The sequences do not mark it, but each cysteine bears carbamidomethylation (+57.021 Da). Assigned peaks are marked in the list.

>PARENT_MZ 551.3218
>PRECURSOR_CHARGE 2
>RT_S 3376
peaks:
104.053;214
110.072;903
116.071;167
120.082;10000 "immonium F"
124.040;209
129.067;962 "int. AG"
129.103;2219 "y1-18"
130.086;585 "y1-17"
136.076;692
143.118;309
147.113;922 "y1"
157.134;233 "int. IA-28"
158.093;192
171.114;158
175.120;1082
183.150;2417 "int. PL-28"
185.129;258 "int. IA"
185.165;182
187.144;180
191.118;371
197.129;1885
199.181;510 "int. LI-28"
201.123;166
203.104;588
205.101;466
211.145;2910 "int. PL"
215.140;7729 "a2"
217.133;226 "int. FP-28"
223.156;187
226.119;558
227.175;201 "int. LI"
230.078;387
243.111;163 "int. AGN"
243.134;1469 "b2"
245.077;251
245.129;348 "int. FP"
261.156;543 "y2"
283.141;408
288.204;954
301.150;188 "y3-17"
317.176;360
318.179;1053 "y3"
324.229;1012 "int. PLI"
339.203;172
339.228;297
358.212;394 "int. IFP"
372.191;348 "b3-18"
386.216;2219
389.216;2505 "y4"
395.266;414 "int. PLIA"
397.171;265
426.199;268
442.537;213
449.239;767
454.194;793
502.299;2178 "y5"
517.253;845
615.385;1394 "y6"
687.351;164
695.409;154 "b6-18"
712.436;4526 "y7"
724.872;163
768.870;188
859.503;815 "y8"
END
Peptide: EIFPLIAGNK
Estimated confidence: secure, 99%
Modified residues: none
Error: +5.5 ppm
Backbone bonds with an ion: 8 of 9
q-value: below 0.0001
Protein match: Modification methylase EcoRI (ecoRIM, A0A0B7GPN7)
Location: 176-185
Observed mass: 1100.629 Da
Stretches of unproven order: E1-I2

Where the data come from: Recorded for this sample: material: cell pellet. Proteolysis: trypsin. Data were collected on Q Exactive.